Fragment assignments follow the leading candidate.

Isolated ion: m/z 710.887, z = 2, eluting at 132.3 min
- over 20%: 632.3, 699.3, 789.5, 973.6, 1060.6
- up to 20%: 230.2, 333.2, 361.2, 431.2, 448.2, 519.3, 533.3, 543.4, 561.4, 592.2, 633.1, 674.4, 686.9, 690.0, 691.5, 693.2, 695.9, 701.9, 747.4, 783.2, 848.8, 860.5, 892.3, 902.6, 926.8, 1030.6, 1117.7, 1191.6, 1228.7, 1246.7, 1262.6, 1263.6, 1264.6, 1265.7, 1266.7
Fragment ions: {"333.2": "a1", "361.2": "b1", "448.2": "y4 or b2", "519.3": "y5", "533.3": "a3", "543.4": "b3-18", "561.4": "b3", "632.3": "y6", "674.4": "b4", "701.9": "prec-18^2", "747.4": "y7", "789.5": "b5", "860.5": "y8", "902.6": "b6", "973.6": "y9 or b7", "1030.6": "b8", "1060.6": "y10", "1117.7": "b9", "1228.7": "b10-18", "1246.7": "b10"}
Peptide: [+229.1629]-MSLIDLAGSER
Reliability: 99%
Modifications: a TMT 6/10/11-plex tag on the N-terminus; Intensity explained: 72%; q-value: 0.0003; Observed mass: 1419.759 Da

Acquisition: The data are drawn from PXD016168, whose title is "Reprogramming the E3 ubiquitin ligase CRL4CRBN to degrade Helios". Sampled organism(s): Homo sapiens. Conditions of this sample: run type: fraction series; strain: Jurkat; material: cells; health: T-cell acute lymphoblastic leukemia cell line; time: 4 hours; tmt channels: vehicle (DMSO) x3, ALV1 1 µM, ALV2 1 µM; fraction: 7. The peptides result from digestion with trypsin. Tandem mass spectra were obtained on Orbitrap Fusion Lumos by means of CID fragmentation. Fragment masses are of low resolution, good to about 0.5 m/z.